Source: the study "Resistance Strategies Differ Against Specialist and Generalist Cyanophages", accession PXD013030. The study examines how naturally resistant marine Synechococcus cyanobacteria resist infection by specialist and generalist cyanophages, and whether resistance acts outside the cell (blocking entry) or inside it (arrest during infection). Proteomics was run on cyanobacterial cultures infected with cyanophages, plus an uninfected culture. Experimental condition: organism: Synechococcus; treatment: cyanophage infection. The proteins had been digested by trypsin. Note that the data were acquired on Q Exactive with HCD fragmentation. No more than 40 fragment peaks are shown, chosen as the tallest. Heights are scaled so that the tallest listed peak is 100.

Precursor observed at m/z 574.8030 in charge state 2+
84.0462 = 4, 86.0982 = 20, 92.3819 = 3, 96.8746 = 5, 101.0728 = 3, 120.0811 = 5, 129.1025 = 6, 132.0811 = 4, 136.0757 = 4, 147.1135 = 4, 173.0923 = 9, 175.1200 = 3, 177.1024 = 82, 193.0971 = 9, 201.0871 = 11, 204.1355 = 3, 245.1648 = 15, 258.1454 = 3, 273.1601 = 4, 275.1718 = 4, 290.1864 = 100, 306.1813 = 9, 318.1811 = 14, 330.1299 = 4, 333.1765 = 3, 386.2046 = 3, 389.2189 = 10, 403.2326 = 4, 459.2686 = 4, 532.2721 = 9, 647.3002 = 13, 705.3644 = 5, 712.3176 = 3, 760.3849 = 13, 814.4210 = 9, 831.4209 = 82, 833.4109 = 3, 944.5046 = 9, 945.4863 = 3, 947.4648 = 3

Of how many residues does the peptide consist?
It has 9 residues.

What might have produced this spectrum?
[Carbamidomethyl]-FIALDEQQK, probability 85%

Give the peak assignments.
86.0982 imm L/I
120.0811 imm F
129.1025 y1-H2O
147.1135 y1
177.1024 a1
258.1454 y2-NH3
275.1718 y2
290.1864 a2
318.1811 b2
386.2046 y3-NH3
389.2189 b3
403.2326 y3
532.2721 y4
647.3002 y5
760.3849 y6
831.4209 y7
944.5046 y8

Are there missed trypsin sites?
None were missed.

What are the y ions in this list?
y1, y2, y3, y4, y5, y6, y7 and y8.

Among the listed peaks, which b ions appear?
b2 and b3.